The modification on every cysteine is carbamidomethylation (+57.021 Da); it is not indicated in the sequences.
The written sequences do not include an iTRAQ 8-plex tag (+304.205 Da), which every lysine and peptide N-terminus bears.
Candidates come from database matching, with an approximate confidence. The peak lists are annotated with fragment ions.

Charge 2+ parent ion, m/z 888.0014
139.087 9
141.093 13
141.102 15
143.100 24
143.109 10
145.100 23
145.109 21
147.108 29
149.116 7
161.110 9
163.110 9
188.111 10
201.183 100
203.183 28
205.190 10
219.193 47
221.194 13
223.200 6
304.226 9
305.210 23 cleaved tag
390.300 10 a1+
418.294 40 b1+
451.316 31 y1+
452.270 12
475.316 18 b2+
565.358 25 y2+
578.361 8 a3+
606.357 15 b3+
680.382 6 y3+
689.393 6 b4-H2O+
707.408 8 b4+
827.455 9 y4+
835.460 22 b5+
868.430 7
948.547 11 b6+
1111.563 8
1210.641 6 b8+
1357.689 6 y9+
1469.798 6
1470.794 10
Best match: LGMTQIFDNK
Assignment confidence: very strong
Precursor error: -1.5 ppm
Matched intensity: 36%
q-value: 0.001
Species: Microcystis aeruginosa
Stretches of unproven order: none

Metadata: The sample material stems from Microcystis aeruginosa. Experimental condition: strain: FACHB-905; material: cells; medium: BG-11 with varied phosphorus; time: 7 days; mixed conditions: phosphorus 5.4 mg/L (2 replicates), 0.054 mg/L (3 replicates), 0 mg/L (3 replicates); fraction: SCX fraction 6. The enzyme used for digestion was trypsin. Spectra from Q Exactive HF, fragmentation method HCD.